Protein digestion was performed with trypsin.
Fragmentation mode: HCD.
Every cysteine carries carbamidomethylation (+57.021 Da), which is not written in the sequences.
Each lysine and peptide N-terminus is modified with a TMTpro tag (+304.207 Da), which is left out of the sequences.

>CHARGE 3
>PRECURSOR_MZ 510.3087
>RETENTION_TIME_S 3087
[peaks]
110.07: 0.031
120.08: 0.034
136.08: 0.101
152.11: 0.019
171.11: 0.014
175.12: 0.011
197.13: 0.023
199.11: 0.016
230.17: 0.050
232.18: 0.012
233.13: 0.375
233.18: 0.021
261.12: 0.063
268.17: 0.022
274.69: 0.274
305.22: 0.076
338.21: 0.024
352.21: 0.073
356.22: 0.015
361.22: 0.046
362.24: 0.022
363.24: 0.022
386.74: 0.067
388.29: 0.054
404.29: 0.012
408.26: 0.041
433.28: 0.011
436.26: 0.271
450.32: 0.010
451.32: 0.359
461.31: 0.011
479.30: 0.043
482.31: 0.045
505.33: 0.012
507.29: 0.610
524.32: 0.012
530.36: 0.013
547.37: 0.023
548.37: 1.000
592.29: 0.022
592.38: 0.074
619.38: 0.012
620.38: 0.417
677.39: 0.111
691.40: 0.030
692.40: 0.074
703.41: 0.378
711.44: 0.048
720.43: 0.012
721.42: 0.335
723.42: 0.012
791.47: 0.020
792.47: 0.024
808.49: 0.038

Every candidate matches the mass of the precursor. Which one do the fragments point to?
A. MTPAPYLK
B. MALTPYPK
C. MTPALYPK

MALTPYPK (B).

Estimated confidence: almost certain, 99%
Peak annotations:
  451.32 y1
  548.37 y2
  274.69 y2^2+
  711.44 y3
  356.22 y3^2+
  808.49 y4
  436.26 b1
  507.29 b2
  620.38 b3
  721.42 b4
  530.36 y2-H2O
  791.47 y4-NH3
  703.41 b4-H2O
  408.26 a1
  479.30 a2
  592.38 a3
  171.11 int TP-CO
  199.11 int TP
  233.13 int PY-CO
  261.12 int PY
  136.08 Y immonium
  305.22 cleaved tag